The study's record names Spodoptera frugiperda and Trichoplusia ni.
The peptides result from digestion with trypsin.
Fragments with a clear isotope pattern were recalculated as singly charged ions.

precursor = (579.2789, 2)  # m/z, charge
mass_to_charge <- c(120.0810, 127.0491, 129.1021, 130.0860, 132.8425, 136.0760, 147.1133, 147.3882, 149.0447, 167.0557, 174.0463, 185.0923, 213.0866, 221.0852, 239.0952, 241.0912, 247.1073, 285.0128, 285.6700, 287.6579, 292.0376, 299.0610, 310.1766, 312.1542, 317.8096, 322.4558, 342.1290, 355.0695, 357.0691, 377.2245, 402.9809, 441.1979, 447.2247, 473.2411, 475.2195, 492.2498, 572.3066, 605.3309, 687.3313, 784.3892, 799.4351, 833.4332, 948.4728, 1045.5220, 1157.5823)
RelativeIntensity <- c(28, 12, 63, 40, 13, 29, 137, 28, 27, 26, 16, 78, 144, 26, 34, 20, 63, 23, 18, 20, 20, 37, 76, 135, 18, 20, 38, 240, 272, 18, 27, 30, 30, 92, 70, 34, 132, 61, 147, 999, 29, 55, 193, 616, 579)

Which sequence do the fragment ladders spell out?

Precursor at m/z 579.2789 and 2+, hence neutral mass 1156.543 Da.

The y-ion series, read from the C-terminus, with a start of 19.018 (water plus a proton):
y1 147.1133: +128.0955 = K
y2 310.1766: +163.0633 = Y
y3 473.2411: +163.0645 = Y
y4 572.3066: +99.0655 = V
y5 687.3313: +115.0247 = D
y6 784.3892: +97.0579 = P
How far from the last y ion to MH+? 373.16 = an unread stretch

That gives [gap 373.16]PDVYYK; these steps do not settle the rest.

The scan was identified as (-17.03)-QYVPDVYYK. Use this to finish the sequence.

Gap 373.16 -> (-17.03)-QYV (373.164)
Total: 1156.544 Da calculated, 1156.543 Da from the precursor.

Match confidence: very high
Peaks accounted for:
- y1-H2O, 129.1021
- y1-NH3, 130.0860
- imm(Y), 136.0760
- y1, 147.1133
- a2, 247.1073
- y2, 310.1766
- int VPD, 312.1542
- y3, 473.2411
- int YVPD, 475.2195
- y4, 572.3066
- y5, 687.3313
- y6, 784.3892